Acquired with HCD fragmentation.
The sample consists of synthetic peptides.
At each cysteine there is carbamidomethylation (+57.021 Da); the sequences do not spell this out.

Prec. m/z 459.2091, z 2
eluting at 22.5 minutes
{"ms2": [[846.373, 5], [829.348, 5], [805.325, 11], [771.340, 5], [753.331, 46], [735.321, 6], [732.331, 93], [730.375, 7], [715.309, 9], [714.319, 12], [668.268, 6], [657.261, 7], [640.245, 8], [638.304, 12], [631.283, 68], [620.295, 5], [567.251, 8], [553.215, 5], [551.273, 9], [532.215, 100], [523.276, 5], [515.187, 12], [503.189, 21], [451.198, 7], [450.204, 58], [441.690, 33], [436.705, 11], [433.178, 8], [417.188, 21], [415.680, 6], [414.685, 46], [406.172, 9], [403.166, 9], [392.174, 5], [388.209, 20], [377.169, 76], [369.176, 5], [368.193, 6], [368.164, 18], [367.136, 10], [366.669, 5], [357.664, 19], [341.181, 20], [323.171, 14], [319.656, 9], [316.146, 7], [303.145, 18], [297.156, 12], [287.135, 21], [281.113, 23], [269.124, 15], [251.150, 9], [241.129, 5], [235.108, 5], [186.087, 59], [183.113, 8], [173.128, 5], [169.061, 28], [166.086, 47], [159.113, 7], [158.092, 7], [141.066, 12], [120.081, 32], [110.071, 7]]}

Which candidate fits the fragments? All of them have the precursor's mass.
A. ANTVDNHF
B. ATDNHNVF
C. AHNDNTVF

A, sequence ANTVDNHF. Ion matches (b and y): 11 for A, 2 for B and 2 for C.

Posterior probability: 99%
Fragment annotation:
110.071 → imm. H
120.081 → imm. F
158.092 → a2
166.086 → y1
169.061 → b2-NH3
186.087 → b2
269.124 → b3-H2O
287.135 → b3
303.145 → y2
316.146 → y5^2+
357.664 → y6-H2O^2+
366.669 → y6^2+
367.136 → internal DNH
368.193 → b4-H2O
369.176 → b4-NH3
414.685 → y7-H2O^2+
417.188 → y3
450.204 → parent-H2O^2+
515.187 → y4-NH3
532.215 → y4
631.283 → y5
714.319 → y6-H2O
715.309 → y6-NH3
732.331 → y6
829.348 → y7-NH3
846.373 → y7
Looks chimeric with: LHHYSDF/2 at m/z 459.71, with b2 251.150, y2 281.113, b3 388.209, b4 551.273, b5 638.304, y5 668.268, b6 753.331, y6 805.325